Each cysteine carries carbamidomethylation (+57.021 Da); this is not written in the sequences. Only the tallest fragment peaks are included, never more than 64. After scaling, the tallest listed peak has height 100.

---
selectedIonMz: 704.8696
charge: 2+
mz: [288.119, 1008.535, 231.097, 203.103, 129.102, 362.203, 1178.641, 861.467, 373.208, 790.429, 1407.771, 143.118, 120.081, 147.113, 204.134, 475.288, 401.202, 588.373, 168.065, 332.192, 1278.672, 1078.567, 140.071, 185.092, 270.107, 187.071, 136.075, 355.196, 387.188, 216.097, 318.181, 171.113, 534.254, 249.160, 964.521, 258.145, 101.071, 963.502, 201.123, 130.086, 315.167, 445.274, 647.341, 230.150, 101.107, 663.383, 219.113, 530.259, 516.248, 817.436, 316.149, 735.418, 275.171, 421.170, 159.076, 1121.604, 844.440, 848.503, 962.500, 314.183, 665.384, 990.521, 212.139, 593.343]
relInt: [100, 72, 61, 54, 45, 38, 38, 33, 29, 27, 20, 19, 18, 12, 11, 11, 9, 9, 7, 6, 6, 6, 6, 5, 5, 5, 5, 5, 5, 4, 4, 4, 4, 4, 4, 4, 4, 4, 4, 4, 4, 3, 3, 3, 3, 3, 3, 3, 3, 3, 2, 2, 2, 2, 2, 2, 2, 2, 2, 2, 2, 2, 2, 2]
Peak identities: immonium Q 101.07 | immonium K 101.11 | immonium F 120.08 | y1-H2O+ 129.10 | y1-NH3+ 130.09 | int. GI-CO 143.12 | y1+ 147.11 | int. AS 159.08 | int. GI 171.11 | int. EG 187.07 | int. IS 201.12 | a2+ 203.10 | int. SQ 216.10 | int. FA 219.11 | b2+ 231.10 | y2-NH3+ 258.15 | b3-H2O+ 270.11 | y2+ 275.17 | b3+ 288.12 | int. SDL 316.15 | int. GIF 318.18 | y3+ 362.20 | a4+ 373.21 | int. ASDL 387.19 | b4+ 401.20 | int. FASD 421.17 | y4+ 475.29 | b5-H2O+ 530.26 | y5+ 588.37 | y7+ 790.43 | y8-NH3+ 844.44 | y8+ 861.47 | y9-H2O+ 990.52 | y9+ 1008.54 | y11+ 1178.64
Candidates:
  TEGIFASDLISQK	0.99
Molecular formula: C62H101N15O22
Bond coverage: 10 of 12
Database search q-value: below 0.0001
Source protein: Copper-containing nitrite reductase (NVIE_019250, A0A060HHW1)
Protein positions: 426-438
Protein's organism: Nitrososphaera viennensis
Neutral mass: 1407.725 Da

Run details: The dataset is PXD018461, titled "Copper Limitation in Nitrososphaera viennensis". The sample was sourced from Nitrososphaera viennensis EN76. Proteins were subjected to digestion with trypsin. Instrument: Q Exactive Plus. The software merged each recognised isotope cluster into one peak at charge 1.